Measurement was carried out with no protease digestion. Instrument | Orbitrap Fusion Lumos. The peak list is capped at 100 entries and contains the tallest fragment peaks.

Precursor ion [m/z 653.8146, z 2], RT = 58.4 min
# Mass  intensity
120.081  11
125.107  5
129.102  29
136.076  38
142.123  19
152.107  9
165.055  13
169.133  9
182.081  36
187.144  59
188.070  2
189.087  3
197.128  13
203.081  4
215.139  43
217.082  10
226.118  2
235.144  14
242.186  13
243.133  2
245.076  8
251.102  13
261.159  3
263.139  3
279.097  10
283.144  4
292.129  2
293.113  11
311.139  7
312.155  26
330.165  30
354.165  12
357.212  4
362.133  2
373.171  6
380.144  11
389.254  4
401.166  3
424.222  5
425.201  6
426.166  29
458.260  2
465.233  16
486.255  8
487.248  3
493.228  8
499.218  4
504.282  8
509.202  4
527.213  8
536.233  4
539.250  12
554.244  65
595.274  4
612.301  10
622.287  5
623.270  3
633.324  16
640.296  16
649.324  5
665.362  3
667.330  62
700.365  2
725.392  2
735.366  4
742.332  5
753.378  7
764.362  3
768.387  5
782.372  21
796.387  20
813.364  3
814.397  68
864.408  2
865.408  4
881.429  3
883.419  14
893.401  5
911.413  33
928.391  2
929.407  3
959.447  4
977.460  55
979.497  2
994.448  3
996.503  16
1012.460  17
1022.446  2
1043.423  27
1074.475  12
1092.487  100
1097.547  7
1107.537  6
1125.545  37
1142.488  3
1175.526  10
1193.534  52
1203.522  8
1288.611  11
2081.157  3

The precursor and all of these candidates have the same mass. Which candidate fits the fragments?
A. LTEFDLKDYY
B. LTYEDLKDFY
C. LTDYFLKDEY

Choice C (LTDYFLKDEY).

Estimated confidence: 99%
Identified fragments:
182.081,y1 +Y
554.244,y4 +KDE
667.330,y5 +L
814.397,y6 +F
977.460,y7 +Y
1092.487,y8 +D
1193.534,y9 +T
215.139,b2 +LT
330.165,b3 +D
493.228,b4 +Y
640.296,b5 +F
753.378,b6 +L
996.503,b8 +KD
1125.545,b9 +E
293.113,y2-18
536.233,y4-18
649.324,y5-18
796.387,y6-18
959.447,y7-18
1074.475,y8-18
1175.526,y9-18
197.128,b2-18
312.155,b3-18
622.287,b5-18
735.366,b6-18
1107.537,b9-18
187.144,a2
465.233,a4
612.301,a5
1097.547,a9
189.087,internal TD-28
217.082,internal TD
242.186,internal LK
245.076,internal DE
251.102,internal DY-28
261.159,internal FL
279.097,internal DY
283.144,internal YF-28
311.139,internal YF
357.212,internal LKD
362.133,internal TDY-18
373.171,internal KDE
380.144,internal TDY
389.254,internal FLK
424.222,internal YFL
426.166,internal DYF
486.255,internal LKDE
504.282,internal FLKD
527.213,internal TDYF
539.250,internal DYFL
120.081,F immonium
136.076,Y immonium